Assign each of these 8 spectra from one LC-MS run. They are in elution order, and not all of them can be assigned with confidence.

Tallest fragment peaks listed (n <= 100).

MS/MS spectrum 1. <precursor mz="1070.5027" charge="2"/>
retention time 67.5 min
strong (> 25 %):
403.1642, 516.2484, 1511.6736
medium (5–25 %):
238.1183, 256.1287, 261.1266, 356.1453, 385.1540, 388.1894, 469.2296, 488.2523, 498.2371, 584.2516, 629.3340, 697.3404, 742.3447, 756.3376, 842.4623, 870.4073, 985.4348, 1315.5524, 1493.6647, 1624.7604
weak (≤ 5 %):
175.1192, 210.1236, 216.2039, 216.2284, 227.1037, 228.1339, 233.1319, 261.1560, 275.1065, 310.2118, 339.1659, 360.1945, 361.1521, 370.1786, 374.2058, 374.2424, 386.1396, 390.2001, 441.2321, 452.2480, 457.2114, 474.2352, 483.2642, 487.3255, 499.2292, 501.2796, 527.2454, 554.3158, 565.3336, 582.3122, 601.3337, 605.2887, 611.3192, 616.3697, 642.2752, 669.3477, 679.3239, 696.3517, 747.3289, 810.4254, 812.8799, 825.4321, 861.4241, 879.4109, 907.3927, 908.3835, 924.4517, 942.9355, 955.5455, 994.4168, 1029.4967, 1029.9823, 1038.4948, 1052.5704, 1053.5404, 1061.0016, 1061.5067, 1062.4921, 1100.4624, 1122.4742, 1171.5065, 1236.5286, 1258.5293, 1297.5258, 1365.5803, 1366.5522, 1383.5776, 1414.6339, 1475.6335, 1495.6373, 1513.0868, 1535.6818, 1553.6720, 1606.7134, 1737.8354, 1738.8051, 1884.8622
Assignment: [Acetyl]-NVM[Oxidation]LLPVGSADDGAHSQNEK
Confidence in the match: moderate
Fragment annotation: 390.2001 = y3 | 605.2887 = y5 | 742.3447 = y6 | 870.4073 = y8 | 985.4348 = y9 | 1100.4624 = y10 | 1171.5065 = y11 | 1258.5293 = y12 | 1315.5524 = y13 | 1414.6339 = y14 | 1511.6736 = y15 | 756.3376 = y15^2 | 1624.7604 = y16 | 812.8799 = y16^2 | 1737.8354 = y17 | 1884.8622 = y18 | 942.9355 = y18^2 | 256.1287 = b2 | 403.1642 = b3 | 516.2484 = b4 | 629.3340 = b5 | 1297.5258 = y13-H2O | 1493.6647 = y15-H2O | 747.3289 = y15-H2O^2 | 238.1183 = b2-H2O | 339.1659 = b3-CH4SO | 385.1540 = b3-H2O | 386.1396 = b3-NH3 | 452.2480 = b4-CH4SO | 498.2371 = b4-H2O | 499.2292 = b4-NH3 | 565.3336 = b5-CH4SO | 611.3192 = b5-H2O | 228.1339 = a2 | 488.2523 = a4 | 601.3337 = a5 | 1061.5067 = precursor-H2O^2 | 233.1319 = int M[Oxidation]L-CO | 261.1266 = int M[Oxidation]L | 310.2118 = int LPV | 360.1945 = int VM[Oxidation]L | 527.2454 = int PVGSAD

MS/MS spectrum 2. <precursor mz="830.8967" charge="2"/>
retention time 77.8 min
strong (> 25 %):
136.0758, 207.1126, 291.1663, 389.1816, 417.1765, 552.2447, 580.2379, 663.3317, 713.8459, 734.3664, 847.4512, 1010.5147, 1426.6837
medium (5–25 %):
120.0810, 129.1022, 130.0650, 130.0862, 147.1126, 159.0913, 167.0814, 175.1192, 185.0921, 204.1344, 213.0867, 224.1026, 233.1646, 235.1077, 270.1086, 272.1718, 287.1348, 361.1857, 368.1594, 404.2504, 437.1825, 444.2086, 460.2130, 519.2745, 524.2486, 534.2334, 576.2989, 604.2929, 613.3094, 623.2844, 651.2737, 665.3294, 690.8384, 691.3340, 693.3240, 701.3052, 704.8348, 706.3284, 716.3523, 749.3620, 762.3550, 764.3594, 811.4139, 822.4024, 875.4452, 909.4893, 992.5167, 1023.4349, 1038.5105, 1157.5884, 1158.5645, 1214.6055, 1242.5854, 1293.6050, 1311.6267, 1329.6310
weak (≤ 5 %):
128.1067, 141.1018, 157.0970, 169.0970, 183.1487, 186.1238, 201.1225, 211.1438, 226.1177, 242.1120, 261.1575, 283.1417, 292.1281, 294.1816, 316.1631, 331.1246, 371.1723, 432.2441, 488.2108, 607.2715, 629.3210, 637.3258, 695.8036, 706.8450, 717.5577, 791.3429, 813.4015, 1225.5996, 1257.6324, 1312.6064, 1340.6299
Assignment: YAPS[Formyl]GFYIASGDISGK
Confidence in the match: strong
PTMs: formylation on S4 | Bond coverage: 15 of 15 | Organism: Mus musculus
Fragment annotation: 147.1126 = y1 | 204.1344 = y2 | 291.1663 = y3 | 404.2504 = y4 | 519.2745 = y5 | 576.2989 = y6 | 663.3317 = y7 | 734.3664 = y8 | 847.4512 = y9 | 1010.5147 = y10 | 1157.5884 = y11 | 1214.6055 = y12 | 1329.6310 = y13 | 1426.6837 = y14 | 713.8459 = y14^2 | 749.3620 = y15^2 | 235.1077 = b2 | 651.2737 = b6 | 129.1022 = y1-H2O | 130.0862 = y1-NH3 | 186.1238 = y2-H2O | 716.3523 = y8-H2O | 1311.6267 = y13-H2O | 1312.6064 = y13-NH3 | 704.8348 = y14-H2O^2 | 207.1126 = a2 | 623.2844 = a6 | 141.1018 = int AP-CO | 169.0970 = int AP | 185.0921 = int PS[Formyl]-CO | 201.1225 = int IS | 213.0867 = int PS[Formyl] | 270.1086 = int PS[Formyl]G | 331.1246 = int ASGD | 368.1594 = int GFY | 417.1765 = int PS[Formyl]GF | 580.2379 = int PS[Formyl]GFY | 693.3240 = int PS[Formyl]GFYI | 120.0810 = immonium F | 136.0758 = immonium Y

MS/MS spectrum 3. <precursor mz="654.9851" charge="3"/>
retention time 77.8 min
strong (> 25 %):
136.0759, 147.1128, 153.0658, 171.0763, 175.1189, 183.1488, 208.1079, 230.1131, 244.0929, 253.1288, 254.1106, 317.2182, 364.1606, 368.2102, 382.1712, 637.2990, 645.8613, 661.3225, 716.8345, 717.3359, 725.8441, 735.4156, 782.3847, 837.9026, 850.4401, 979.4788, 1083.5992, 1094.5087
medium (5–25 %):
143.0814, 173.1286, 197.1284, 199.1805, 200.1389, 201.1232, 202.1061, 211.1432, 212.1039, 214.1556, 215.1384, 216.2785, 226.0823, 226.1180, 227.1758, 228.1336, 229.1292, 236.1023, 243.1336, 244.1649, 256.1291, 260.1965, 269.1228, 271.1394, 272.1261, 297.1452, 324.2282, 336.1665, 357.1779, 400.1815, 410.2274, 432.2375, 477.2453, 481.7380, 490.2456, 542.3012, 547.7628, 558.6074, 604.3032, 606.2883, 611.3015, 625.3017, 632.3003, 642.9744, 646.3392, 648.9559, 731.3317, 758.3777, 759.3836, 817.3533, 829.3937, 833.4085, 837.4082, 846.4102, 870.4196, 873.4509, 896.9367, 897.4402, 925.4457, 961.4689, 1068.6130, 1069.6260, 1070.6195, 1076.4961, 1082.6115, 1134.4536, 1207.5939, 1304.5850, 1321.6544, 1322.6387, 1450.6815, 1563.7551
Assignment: [Acetyl]-AGTQIENIDEDFRDGLK
Confidence in the match: strong
PTMs: acetylation on the N-terminus | Bond coverage: 14 of 16 | Organism: Mus musculus
Fragment annotation: 147.1128 = y1 | 260.1965 = y2 | 317.2182 = y3 | 735.4156 = y6 | 368.2102 = y6^2 | 850.4401 = y7 | 979.4788 = y8 | 490.2456 = y8^2 | 1094.5087 = y9 | 547.7628 = y9^2 | 1207.5939 = y10 | 604.3032 = y10^2 | 661.3225 = y11^2 | 1450.6815 = y12 | 725.8441 = y12^2 | 1563.7551 = y13 | 782.3847 = y13^2 | 846.4102 = y14^2 | 896.9367 = y15^2 | 925.4457 = y16^2 | 171.0763 = b2 | 272.1261 = b3 | 400.1815 = b4 | 833.4085 = y7-NH3 | 961.4689 = y8-H2O | 481.7380 = y8-NH3^2 | 1076.4961 = y9-H2O | 716.8345 = y12-H2O^2 | 717.3359 = y12-NH3^2 | 837.4082 = y14-H2O^2 | 837.9026 = y14-NH3^2 | 153.0658 = b2-H2O | 254.1106 = b3-H2O | 382.1712 = b4-H2O | 143.0814 = a2 | 200.1389 = int NI-CO | 212.1039 = int TQ-H2O | 215.1384 = int IE-CO | 226.0823 = int EN-H2O | 228.1336 = int NI | 230.1131 = int TQ | 243.1336 = int IE | 244.0929 = int EN | 357.1779 = int IEN | 897.4402 = y15^2 iso1

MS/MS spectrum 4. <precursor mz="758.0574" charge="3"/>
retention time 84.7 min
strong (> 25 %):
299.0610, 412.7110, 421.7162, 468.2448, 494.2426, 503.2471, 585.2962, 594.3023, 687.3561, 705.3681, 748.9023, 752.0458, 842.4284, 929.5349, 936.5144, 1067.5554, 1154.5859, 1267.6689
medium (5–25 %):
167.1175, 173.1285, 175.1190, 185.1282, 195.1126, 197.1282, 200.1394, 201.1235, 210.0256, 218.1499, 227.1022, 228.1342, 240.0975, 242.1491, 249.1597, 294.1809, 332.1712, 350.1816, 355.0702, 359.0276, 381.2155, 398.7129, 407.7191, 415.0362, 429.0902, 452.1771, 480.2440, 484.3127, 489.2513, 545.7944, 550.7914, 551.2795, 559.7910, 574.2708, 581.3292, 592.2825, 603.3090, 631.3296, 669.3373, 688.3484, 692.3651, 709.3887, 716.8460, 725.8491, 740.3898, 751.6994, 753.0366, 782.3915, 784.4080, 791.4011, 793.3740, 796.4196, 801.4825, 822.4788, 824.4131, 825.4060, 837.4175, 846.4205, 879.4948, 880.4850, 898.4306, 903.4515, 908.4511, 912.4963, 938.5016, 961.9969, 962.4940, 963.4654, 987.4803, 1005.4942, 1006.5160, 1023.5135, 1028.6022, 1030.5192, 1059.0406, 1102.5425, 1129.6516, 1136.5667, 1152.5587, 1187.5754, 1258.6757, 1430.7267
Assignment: [Acetyl]-LGHNQLHYLSMGGLQISSFK
Confidence in the match: moderate
Fragment annotation: 294.1809 = y2 | 381.2155 = y3 | 468.2448 = y4 | 581.3292 = y5 | 709.3887 = y6 | 822.4788 = y7 | 879.4948 = y8 | 936.5144 = y9 | 1067.5554 = y10 | 1154.5859 = y11 | 1267.6689 = y12 | 1430.7267 = y13 | 784.4080 = y14^2 | 961.9969 = y17^2 | 1030.5192 = y18^2 | 1059.0406 = y19^2 | 350.1816 = b3 | 592.2825 = b5 | 705.3681 = b6 | 842.4284 = b7 | 421.7162 = b7^2 | 1005.4942 = b8 | 503.2471 = b8^2 | 559.7910 = b9^2 | 603.3090 = b10^2 | 725.8491 = b13^2 | 782.3915 = b14^2 | 846.4205 = b15^2 | 692.3651 = y6-NH3 | 1136.5667 = y11-H2O | 195.1126 = b2-H2O | 332.1712 = b3-H2O | 574.2708 = b5-H2O | 687.3561 = b6-H2O | 688.3484 = b6-NH3 | 824.4131 = b7-H2O | 825.4060 = b7-NH3 | 412.7110 = b7-H2O^2 | 987.4803 = b8-H2O | 494.2426 = b8-H2O^2 | 550.7914 = b9-H2O^2 | 551.2795 = b9-NH3^2 | 594.3023 = b10-H2O^2 | 716.8460 = b13-H2O^2 | 837.4175 = b15-H2O^2 | 185.1282 = a2 | 752.0458 = precursor-H2O^3 | 173.1285 = int LS-CO | 201.1235 = int LS | 228.1342 = int GGL | 242.1491 = int QL | 962.4940 = y17^2 iso1

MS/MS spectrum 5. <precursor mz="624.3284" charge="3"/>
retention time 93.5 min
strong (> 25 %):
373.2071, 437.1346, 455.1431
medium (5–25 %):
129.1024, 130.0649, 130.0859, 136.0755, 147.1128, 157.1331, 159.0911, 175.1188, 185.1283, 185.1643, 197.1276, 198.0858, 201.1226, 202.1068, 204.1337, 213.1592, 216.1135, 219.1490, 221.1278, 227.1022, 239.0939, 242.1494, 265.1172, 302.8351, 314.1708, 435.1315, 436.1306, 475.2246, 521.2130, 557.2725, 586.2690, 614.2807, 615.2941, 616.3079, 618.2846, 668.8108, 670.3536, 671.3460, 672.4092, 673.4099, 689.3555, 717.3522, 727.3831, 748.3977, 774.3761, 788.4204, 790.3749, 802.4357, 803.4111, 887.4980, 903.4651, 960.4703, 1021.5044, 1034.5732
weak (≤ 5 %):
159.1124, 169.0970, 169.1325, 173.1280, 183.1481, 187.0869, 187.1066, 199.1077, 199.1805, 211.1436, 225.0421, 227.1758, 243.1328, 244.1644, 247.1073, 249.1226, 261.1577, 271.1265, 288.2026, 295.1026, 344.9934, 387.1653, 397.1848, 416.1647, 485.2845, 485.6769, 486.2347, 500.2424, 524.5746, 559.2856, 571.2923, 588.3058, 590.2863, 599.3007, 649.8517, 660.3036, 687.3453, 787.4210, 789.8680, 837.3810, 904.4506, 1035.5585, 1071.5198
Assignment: unassigned

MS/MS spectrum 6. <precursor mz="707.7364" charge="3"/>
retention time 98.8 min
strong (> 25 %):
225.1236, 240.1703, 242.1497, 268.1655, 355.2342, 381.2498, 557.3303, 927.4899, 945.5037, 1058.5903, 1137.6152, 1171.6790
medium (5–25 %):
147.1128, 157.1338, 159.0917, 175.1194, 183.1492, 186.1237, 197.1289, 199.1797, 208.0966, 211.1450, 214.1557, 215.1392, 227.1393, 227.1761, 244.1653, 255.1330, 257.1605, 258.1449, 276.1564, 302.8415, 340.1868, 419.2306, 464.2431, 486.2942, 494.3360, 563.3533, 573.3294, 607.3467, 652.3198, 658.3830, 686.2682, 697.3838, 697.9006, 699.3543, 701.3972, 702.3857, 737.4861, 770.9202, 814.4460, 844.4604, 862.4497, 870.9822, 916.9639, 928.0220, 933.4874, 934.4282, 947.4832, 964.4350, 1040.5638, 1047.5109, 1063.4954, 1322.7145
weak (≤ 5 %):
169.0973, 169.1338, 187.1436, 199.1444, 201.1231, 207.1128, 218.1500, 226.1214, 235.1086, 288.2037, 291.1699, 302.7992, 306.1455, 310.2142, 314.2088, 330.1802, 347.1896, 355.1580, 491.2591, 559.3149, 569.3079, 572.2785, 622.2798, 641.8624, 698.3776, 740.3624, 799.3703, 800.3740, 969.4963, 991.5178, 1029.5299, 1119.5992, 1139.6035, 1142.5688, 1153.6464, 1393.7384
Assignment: [Delta:H(2)C(2)]-IQILSFAGKPLPQESPIEK
Confidence in the match: moderate
Fragment annotation: 147.1128 = y1 | 276.1564 = y2 | 486.2942 = y4 | 573.3294 = y5 | 927.4899 = y8 | 464.2431 = y8^2 | 1040.5638 = y9 | 1137.6152 = y10 | 569.3079 = y10^2 | 1322.7145 = y12 | 697.3838 = y13^2 | 770.9202 = y14^2 | 814.4460 = y15^2 | 870.9822 = y16^2 | 268.1655 = b2 | 381.2498 = b3 | 494.3360 = b4 | 258.1449 = y2-H2O | 1119.5992 = y10-H2O | 862.4497 = y16-NH3^2 | 563.3533 = b5-H2O | 240.1703 = a2 | 257.1605 = int AGK | 306.1455 = int SFA | 314.2088 = int ILS | 340.1868 = int PIE | 355.2342 = int QIL | 419.2306 = int LSFA

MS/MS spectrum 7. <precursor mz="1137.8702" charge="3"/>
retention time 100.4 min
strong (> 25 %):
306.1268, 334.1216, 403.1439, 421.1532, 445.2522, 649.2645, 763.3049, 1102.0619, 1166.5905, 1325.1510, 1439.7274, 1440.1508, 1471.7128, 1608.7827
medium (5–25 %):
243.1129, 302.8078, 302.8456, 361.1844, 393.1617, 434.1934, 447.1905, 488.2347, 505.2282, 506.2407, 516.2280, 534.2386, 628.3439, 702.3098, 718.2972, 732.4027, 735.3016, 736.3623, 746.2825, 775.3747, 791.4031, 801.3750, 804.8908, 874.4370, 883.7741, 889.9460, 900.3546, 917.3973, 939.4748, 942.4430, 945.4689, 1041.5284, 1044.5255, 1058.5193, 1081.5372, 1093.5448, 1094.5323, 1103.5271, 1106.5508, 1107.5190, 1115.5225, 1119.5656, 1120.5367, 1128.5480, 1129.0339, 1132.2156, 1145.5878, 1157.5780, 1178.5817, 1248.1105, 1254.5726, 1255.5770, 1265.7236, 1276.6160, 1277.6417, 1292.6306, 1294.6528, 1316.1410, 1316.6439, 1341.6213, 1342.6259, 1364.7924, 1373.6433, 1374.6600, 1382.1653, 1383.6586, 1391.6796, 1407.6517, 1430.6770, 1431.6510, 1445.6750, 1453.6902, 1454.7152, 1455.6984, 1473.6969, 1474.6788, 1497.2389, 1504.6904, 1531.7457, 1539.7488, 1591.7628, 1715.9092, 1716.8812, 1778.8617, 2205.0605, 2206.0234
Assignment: [Delta:H(2)C(2)]-C[Carbamidomethyl]FSIDNPGYEPEVVAVHPGGDTVAVGGTDGNVR
Confidence in the match: strong
PTMs: an acetaldehyde adduct on the N-terminus and carbamidomethylation on C1 | Bond coverage: 20 of 32 | Organism: Mus musculus
Fragment annotation: 445.2522 = y4 | 775.3747 = y8 | 874.4370 = y9 | 945.4689 = y10 | 1044.5255 = y11 | 1145.5878 = y12 | 1374.6600 = y15 | 1471.7128 = y16 | 736.3623 = y16^2 | 1608.7827 = y17 | 804.8908 = y17^2 | 1778.8617 = y19 | 889.9460 = y19^2 | 939.4748 = y20^2 | 1102.0619 = y23^2 | 1166.5905 = y24^2 | 1248.1105 = y25^2 | 1276.6160 = y26^2 | 1325.1510 = y27^2 | 1382.1653 = y28^2 | 1539.7488 = y31^2 | 334.1216 = b2 | 421.1532 = b3 | 534.2386 = b4 | 649.2645 = b5 | 763.3049 = b6 | 917.3973 = b8 | 1128.5480 = y12-NH3 | 1453.6902 = y16-H2O | 1591.7628 = y17-NH3 | 1093.5448 = y23-NH3^2 | 1157.5780 = y24-H2O^2 | 1316.1410 = y27-H2O^2 | 1316.6439 = y27-NH3^2 | 1373.6433 = y28-NH3^2 | 1430.6770 = y29-H2O^2 | 403.1439 = b3-H2O | 516.2280 = b4-H2O | 746.2825 = b6-NH3 | 900.3546 = b8-NH3 | 306.1268 = a2 | 393.1617 = a3 | 506.2407 = a4 | 447.1905 = int PGYE

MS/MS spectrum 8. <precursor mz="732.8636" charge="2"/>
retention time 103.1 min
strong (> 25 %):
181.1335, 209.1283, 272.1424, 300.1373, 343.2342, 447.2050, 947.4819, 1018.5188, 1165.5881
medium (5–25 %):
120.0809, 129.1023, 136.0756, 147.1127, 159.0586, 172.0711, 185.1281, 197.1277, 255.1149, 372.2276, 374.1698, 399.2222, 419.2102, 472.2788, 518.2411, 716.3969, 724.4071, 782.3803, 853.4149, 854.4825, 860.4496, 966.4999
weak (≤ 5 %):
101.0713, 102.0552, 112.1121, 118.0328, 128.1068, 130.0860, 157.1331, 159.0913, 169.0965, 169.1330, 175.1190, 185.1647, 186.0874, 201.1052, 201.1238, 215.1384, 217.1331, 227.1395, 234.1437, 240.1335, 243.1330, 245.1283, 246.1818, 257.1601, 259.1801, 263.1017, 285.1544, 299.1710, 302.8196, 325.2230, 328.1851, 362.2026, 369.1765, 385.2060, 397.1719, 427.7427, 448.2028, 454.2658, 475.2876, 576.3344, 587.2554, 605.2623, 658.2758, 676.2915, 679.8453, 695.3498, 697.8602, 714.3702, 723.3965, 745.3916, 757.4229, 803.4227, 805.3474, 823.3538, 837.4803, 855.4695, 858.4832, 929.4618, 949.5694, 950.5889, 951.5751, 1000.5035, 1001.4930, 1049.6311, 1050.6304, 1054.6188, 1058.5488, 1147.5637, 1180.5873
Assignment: [Delta:H(2)C(2)]-C[Carbamidomethyl]LFASGSPFEPVK
Confidence in the match: strong
PTMs: an acetaldehyde adduct on the N-terminus and carbamidomethylation on C1 | Bond coverage: 10 of 12 | Organism: Mus musculus
Fragment annotation: 147.1127 = y1 | 246.1818 = y2 | 343.2342 = y3 | 472.2788 = y4 | 716.3969 = y6 | 803.4227 = y7 | 860.4496 = y8 | 947.4819 = y9 | 1018.5188 = y10 | 1165.5881 = y11 | 300.1373 = b2 | 447.2050 = b3 | 518.2411 = b4 | 129.1023 = y1-H2O | 130.0860 = y1-NH3 | 325.2230 = y3-H2O | 454.2658 = y4-H2O | 1000.5035 = y10-H2O | 1001.4930 = y10-NH3 | 159.0586 = a1 | 272.1424 = a2 | 419.2102 = a3 | 169.1330 = int PV-CO | 197.1277 = int PV | 217.1331 = int PF-CO | 245.1283 = int PF | 374.1698 = int PFE | 102.0552 = immonium E | 120.0809 = immonium F

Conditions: The origin of the sample is Mus musculus. Experimental condition: strain: C57BL/6; material: jejunum enterocytes. The peptides result from digestion with trypsin. The spectra were recorded with HCD fragmentation.